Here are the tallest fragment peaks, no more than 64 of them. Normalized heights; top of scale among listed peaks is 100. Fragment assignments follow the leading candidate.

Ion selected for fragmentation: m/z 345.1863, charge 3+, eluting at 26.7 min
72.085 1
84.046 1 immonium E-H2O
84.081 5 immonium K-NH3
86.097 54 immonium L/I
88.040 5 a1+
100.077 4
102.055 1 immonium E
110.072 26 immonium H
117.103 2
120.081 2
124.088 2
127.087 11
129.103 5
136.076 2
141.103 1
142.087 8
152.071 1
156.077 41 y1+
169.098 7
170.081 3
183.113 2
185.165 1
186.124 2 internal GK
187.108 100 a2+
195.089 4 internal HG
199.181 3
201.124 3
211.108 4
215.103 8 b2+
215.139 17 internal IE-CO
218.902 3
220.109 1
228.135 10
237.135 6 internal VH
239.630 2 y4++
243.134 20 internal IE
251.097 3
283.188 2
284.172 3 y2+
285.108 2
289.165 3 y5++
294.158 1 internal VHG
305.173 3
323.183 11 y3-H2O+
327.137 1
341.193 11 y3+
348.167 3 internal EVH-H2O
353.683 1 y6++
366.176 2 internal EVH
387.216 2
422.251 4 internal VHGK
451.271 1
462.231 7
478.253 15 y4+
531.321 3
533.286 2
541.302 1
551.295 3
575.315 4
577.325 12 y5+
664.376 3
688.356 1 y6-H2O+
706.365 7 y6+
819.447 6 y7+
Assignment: DVIEVHGKH
Conf.: very high
Alternative assignments: none found
Formula: C45H72N14O14 | Mass error: +1.8 ppm | Bonds covered: 7 of 8 | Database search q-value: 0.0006 | Source protein: Alpha-crystallin B chain (CRYAB, P02511) | Taxon: Homo sapiens | Precursor neutral mass: 1032.537 Da

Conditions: The sample comes from Homo sapiens. The experiment did not involve protease digestion of the sample. MS instrument: orbitrap.